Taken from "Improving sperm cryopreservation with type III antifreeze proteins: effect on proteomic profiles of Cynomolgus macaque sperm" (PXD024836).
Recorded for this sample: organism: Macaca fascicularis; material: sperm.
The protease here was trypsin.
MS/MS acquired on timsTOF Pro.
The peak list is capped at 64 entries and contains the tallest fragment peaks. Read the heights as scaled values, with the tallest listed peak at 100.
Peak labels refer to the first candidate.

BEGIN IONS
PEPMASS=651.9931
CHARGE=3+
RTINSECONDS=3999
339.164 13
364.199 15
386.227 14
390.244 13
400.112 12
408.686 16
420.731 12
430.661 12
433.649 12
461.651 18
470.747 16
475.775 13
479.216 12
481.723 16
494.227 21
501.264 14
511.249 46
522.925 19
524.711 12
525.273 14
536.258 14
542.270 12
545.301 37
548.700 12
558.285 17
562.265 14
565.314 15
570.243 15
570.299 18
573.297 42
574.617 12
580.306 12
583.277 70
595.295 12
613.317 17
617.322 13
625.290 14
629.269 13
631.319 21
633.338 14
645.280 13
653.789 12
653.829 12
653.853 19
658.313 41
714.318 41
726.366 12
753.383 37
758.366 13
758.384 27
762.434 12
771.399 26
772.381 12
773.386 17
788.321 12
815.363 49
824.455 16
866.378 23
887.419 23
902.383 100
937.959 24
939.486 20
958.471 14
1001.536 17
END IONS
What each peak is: y8 = 902.383 | y5 = 583.277 | y7 = 815.363 | b5 = 511.249 | internal-PTNFL = 573.297 | b6 = 658.313 | y6 = 714.318 | b7-H2O = 753.383 | b7 = 771.399 | b5-NH3 = 494.227 | b9 = 939.486
Rank 1: PTPTNFLPAISTMASSYR
Reliability: fairly confident, 90%
Modifications: none; Elemental formula: C87H136N22O27S; Calculated monoisotopic mass: 1952.9666 Da; Error: -4.7 ppm; Cleavages seen: 8 of 17; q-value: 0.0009